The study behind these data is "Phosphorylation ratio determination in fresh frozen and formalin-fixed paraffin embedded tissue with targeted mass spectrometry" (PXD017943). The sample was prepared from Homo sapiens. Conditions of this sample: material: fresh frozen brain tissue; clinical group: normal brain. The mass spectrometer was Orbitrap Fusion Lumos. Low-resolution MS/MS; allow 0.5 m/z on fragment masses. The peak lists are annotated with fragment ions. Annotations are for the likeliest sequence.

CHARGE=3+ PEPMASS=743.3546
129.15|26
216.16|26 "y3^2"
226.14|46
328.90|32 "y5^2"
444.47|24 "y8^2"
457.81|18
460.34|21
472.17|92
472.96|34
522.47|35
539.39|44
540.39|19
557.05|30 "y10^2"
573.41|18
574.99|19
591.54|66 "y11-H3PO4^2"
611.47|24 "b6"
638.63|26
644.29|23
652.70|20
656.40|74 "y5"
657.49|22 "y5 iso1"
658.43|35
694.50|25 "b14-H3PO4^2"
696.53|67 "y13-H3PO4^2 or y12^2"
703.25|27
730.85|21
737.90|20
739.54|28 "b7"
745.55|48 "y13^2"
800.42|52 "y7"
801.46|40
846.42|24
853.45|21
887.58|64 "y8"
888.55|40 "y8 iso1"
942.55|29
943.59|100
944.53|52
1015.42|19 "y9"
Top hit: LSPQGQQPLS(+79.97)PQSGSPQQQR
Probability correct: 98%
Close rivals: none found
Chemical formula: C89H147N30O35P; Error: +1.7 ppm; Source protein: Synapsin-3 (SYN3, O14994); Location: 461-480; Neutral mass: 2227.042 Da; Residues whose order the peaks leave open: L1-Q6, P8-S10, G14-S15, P16-Q17, Q18-R20